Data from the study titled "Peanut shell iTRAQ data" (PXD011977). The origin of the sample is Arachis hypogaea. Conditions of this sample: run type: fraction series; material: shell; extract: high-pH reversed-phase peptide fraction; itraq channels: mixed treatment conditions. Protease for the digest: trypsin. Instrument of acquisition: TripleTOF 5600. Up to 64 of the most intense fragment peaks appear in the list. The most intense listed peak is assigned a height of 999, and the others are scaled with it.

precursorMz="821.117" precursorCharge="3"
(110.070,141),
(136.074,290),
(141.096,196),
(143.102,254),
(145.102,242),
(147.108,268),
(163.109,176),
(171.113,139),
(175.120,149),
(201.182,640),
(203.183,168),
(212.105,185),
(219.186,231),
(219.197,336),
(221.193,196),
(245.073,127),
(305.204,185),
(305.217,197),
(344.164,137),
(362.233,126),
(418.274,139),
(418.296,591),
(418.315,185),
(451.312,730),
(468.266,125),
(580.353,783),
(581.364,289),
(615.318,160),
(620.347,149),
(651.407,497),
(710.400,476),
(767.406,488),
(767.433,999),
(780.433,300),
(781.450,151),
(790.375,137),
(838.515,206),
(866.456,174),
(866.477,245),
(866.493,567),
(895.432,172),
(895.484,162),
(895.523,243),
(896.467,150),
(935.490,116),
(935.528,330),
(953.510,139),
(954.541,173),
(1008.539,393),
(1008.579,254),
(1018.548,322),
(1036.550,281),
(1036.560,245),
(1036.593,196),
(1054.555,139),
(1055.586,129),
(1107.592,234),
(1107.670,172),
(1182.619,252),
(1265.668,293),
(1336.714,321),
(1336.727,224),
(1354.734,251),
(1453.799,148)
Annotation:
  451.312 y1
  580.353 y2
  651.407 y3
  780.433 y4
  895.484 y5
  1008.539 y6
  1336.727 y10
  418.296 b1
  581.364 b2
  710.400 b3
  767.433 b4
  866.493 b5
  953.510 b6
  1054.555 b7
  1182.619 b9
  1354.734 b11
  1453.799 b12
  935.528 b6-H2O
  1036.560 b7-H2O
  1107.592 b8-H2O
  1265.668 b10-H2O
  1336.714 b11-H2O
  171.113 int(AV)
  136.074 Imm-Y
Call: [+304.2054]-LYEGVSTAGTAVLDEAEK[+304.2054]
Match probability: 99%
Mods: an iTRAQ 8-plex tag on the N-terminus and an iTRAQ 8-plex tag on K18 | Theoretical neutral mass: 2460.3209 Da | Backbone bonds with an ion: 16 of 17 | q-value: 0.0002 | Stretches of unproven order: T10-A11